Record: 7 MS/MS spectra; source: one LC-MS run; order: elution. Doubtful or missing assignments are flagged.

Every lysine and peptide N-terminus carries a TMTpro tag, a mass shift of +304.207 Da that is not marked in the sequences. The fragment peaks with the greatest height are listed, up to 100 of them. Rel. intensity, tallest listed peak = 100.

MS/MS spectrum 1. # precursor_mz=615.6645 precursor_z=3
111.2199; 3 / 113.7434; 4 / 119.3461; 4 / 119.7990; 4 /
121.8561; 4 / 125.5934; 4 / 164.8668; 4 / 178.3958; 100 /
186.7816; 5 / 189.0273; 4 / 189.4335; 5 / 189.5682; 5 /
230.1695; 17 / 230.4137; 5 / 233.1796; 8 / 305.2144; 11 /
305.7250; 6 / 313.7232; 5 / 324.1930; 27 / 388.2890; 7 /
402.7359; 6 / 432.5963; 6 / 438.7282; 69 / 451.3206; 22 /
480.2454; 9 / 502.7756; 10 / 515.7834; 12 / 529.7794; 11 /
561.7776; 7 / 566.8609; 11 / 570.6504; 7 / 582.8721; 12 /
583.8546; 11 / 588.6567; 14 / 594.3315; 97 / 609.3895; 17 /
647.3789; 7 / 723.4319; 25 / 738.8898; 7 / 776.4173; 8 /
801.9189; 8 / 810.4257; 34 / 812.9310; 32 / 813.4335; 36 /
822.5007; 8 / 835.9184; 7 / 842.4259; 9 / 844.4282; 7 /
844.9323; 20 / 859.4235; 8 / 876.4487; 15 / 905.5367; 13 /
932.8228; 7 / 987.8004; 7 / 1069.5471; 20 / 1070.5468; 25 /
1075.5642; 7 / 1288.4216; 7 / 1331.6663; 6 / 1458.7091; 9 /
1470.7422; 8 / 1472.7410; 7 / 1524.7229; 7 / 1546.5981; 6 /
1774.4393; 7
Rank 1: RADNDM[+15.9949]VNGTK
How sure: 0.90
Mods: oxidation on M6 | Cleavages seen: 6 of 10 | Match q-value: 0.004
Identified fragments:
- y1, 451.3206
- y3, 609.3895
- y4, 723.4319
- y5, 822.5007
- b3, 647.3789
- b3 2+, 324.1930
- b5, 876.4487
- b5 2+, 438.7282
- b7 2+, 561.7776
- y6-CH4SO, 905.5367
- b5-NH3, 859.4235
- precursor-CH4SO 3+, 594.3315
- intact tag, 305.2144

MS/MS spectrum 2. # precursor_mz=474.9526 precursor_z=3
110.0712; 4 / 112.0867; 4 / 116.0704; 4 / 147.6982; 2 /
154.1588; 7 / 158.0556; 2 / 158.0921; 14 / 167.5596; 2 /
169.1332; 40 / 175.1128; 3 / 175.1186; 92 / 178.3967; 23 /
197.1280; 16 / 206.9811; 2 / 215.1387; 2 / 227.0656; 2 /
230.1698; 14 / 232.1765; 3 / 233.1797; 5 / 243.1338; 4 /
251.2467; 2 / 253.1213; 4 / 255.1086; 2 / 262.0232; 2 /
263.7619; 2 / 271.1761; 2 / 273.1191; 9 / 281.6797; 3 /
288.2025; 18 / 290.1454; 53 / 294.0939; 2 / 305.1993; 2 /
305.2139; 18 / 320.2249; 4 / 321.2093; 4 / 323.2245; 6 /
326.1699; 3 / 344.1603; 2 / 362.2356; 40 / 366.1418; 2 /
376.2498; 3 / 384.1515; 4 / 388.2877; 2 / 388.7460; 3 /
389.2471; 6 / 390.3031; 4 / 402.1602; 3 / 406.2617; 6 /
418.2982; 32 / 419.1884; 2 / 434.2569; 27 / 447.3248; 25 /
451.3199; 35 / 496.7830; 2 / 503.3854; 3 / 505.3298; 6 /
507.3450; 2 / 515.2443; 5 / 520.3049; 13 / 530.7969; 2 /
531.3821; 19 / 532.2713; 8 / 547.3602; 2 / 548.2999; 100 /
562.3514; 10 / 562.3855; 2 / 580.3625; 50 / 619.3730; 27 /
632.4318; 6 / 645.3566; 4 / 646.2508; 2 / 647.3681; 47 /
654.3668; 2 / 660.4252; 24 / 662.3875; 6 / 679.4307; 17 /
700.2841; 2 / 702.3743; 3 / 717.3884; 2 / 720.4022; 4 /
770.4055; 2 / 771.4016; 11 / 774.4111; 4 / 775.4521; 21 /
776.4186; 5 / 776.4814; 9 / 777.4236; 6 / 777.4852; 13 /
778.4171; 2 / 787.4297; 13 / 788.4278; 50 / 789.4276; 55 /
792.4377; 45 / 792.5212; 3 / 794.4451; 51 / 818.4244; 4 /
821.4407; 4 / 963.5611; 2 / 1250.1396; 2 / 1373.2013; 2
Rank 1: ENVPVEK
How sure: 0.90
Mods: only the fixed ones | Cleavages seen: 6 of 6 | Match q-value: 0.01
Identified fragments:
- y1, 451.3199
- y2, 580.3625
- y3, 679.4307
- y4, 776.4814
- y4 2+, 388.7460
- b1, 434.2569
- b2, 548.2999
- b3, 647.3681
- y2-H2O, 562.3514
- y2-H2O 2+, 281.6797
- a1, 406.2617
- a2, 520.3049
- a3, 619.3730
- int. PVE, 326.1699
- intact tag, 305.2139

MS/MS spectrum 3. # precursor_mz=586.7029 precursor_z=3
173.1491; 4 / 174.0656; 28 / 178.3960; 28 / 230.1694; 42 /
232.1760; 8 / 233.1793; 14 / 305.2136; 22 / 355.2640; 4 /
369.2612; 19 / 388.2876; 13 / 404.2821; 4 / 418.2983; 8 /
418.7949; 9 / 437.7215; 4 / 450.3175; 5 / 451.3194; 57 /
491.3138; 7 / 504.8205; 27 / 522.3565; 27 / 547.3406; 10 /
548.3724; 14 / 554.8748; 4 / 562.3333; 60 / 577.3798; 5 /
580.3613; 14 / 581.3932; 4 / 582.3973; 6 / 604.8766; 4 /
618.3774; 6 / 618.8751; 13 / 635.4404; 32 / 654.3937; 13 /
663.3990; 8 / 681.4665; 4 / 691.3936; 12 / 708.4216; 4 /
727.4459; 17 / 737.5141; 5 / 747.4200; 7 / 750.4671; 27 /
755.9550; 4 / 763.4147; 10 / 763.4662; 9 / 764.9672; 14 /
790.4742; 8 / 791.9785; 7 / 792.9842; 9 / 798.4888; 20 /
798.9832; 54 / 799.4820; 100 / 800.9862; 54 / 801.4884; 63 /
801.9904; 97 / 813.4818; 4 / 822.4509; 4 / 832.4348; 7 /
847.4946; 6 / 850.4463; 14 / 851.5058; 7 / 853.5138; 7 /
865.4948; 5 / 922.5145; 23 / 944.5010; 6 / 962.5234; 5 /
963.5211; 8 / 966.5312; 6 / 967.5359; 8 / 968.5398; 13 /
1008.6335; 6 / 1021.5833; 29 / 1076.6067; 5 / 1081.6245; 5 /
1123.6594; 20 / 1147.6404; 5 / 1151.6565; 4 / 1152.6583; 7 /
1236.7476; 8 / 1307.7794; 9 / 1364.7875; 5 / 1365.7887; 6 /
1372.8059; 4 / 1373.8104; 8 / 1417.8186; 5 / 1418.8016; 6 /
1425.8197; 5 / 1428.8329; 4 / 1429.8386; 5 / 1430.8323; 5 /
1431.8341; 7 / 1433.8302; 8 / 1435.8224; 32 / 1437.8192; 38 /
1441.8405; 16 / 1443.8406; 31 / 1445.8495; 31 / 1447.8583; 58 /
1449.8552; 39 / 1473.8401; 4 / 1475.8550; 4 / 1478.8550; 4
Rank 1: KDRDIAK
How sure: 0.35
Identified fragments:
- y1, 451.3194
- y2, 522.3565
- y3, 635.4404
- y4, 750.4671
- y6, 1021.5833
- b1, 737.5141
- b1 2+, 369.2612
- b3, 1008.6335
- b3 2+, 504.8205
- b4, 1123.6594
- b4 2+, 562.3333
- b5, 1236.7476
- b5 2+, 618.8751
- b6, 1307.7794
- b6 2+, 654.3937
- intact tag, 305.2136

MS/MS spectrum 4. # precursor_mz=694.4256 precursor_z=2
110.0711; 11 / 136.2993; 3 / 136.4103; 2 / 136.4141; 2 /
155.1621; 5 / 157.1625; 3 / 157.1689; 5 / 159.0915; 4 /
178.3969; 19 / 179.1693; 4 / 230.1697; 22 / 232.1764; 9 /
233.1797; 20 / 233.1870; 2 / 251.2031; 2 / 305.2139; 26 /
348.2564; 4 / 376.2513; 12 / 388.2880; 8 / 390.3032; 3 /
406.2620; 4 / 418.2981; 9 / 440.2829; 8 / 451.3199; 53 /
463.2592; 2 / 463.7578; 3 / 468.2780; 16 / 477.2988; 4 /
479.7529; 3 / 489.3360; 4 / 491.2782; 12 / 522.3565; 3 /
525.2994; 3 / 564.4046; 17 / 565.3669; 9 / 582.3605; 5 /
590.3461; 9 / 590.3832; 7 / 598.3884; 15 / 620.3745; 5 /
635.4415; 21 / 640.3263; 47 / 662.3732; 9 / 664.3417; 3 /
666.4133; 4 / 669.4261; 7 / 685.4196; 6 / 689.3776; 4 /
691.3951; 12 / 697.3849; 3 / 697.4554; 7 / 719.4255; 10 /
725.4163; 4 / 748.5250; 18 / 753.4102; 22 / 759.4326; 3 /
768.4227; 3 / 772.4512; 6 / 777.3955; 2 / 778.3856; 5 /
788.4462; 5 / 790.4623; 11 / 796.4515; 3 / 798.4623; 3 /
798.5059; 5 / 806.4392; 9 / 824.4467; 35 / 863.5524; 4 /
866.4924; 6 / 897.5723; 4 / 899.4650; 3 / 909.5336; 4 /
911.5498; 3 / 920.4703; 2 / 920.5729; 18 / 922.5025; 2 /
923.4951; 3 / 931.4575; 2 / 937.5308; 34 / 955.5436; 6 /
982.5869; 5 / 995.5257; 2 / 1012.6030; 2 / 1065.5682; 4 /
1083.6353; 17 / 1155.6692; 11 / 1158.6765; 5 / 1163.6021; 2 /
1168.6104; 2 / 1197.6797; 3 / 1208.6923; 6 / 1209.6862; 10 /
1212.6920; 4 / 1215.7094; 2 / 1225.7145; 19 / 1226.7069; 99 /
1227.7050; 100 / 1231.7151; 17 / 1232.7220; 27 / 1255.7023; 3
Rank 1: YGDIALK
How sure: 0.85
Mods: only the fixed ones | Cleavages seen: 6 of 6 | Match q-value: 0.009
Identified fragments:
- y1, 451.3199
- y2, 564.4046
- y3, 635.4415
- y4, 748.5250
- y5, 863.5524
- y6, 920.5729
- b1, 468.2780
- b2, 525.2994
- b3, 640.3263
- b4, 753.4102
- b5, 824.4467
- b6, 937.5308
- b5-H2O, 806.4392
- a1, 440.2829
- a4, 725.4163
- a5, 796.4515
- a6, 909.5336
- precursor-H2O 2+, 685.4196
- intact tag, 305.2139

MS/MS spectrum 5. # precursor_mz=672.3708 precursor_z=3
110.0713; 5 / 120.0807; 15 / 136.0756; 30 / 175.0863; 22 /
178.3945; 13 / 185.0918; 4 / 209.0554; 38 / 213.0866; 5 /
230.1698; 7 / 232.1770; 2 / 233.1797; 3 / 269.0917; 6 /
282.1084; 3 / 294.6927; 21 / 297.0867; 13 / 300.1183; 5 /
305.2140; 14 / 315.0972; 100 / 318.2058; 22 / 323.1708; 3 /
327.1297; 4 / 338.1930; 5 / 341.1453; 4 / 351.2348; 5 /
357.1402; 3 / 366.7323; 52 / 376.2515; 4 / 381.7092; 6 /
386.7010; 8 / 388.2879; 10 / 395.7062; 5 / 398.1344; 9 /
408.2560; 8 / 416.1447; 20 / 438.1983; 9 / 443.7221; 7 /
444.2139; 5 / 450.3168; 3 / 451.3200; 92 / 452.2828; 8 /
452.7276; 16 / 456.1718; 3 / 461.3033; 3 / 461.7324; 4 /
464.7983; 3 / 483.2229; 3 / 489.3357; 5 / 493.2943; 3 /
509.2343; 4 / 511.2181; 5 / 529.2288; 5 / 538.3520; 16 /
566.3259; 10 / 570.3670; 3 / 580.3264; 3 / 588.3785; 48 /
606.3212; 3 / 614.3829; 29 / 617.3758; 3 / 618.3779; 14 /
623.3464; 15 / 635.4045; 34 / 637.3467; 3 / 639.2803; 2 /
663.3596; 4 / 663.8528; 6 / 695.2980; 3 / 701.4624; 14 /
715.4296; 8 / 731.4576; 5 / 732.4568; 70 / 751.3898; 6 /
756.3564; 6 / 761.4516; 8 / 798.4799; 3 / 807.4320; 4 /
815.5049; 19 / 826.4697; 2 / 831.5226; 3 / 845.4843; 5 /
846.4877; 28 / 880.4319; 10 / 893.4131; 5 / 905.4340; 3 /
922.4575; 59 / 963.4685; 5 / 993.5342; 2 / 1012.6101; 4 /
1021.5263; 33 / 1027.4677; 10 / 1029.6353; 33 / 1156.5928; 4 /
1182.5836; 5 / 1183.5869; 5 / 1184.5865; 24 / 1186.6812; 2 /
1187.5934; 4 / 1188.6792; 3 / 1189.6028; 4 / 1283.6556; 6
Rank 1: FNGPSDVYVPPSK
How sure: 0.90
Mods: only the fixed ones | Cleavages seen: 11 of 12 | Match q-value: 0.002
Identified fragments:
- y1, 451.3200
- y2, 538.3520
- y3, 635.4045
- y3 2+, 318.2058
- y4, 732.4568
- y4 2+, 366.7323
- y5, 831.5226
- b1, 452.2828
- b2, 566.3259
- b3, 623.3464
- b5, 807.4320
- b6, 922.4575
- b7, 1021.5263
- b8, 1184.5865
- b9, 1283.6556
- y3-NH3, 618.3779
- y4-NH3, 715.4296
- b3-NH3, 606.3212
- b6-NH3, 905.4340
- a7, 993.5342
- a8, 1156.5928
- int. PS, 185.0918
- int. PSD-H2O, 282.1084
- int. PSD, 300.1183
- int. GPSD, 357.1402
- immonium F, 120.0807
- immonium Y, 136.0756
- intact tag, 305.2140

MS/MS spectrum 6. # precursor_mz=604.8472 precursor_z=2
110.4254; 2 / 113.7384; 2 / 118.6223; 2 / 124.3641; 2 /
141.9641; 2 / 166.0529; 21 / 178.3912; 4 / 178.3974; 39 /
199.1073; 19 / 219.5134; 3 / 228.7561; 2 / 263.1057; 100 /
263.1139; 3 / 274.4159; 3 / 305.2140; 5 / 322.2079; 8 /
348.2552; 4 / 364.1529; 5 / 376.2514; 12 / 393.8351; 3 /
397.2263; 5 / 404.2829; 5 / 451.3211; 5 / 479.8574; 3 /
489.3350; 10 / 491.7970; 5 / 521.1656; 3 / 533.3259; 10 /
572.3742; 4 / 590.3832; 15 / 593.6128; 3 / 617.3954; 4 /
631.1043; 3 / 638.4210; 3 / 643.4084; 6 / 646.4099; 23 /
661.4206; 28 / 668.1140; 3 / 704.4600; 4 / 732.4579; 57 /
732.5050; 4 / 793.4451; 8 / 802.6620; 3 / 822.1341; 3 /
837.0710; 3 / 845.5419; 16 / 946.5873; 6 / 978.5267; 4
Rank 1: VELM[+15.9949]ANIV
How sure: 0.70
Identified fragments:
- b1, 404.2829
- b2, 533.3259
- b3, 646.4099
- b4, 793.4451
- b6, 978.5267
- intact tag, 305.2140

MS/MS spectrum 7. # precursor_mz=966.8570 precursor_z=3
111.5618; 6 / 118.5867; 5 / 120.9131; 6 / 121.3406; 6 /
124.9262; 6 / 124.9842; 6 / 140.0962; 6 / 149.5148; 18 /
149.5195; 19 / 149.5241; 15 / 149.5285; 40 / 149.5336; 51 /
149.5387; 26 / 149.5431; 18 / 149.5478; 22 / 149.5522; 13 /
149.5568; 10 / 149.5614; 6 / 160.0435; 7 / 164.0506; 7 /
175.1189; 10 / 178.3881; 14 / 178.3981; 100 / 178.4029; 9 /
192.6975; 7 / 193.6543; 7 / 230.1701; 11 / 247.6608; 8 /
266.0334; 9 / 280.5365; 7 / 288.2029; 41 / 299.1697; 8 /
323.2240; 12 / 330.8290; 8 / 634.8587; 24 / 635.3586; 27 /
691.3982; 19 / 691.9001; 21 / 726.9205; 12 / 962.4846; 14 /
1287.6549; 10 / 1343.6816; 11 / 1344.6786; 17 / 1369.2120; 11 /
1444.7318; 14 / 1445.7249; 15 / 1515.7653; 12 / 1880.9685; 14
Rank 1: unassigned

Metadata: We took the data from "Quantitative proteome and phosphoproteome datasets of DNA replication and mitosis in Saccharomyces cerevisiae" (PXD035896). Biological source: Saccharomyces cerevisiae. The study profiles proteome and phosphoproteome changes during S-phase progression and mitotic arrest in budding yeast. Triplicate cultures were synchronized in G1 with alpha factor and released into fresh medium (harvested at 30 and 40 min, early and late S-phase) or into nocodazole (harvested at 90 min, mitotic arrest). Samples were multiplexed with TMT isobaric tags. Digestion was done with trypsin. Fragmented by HCD.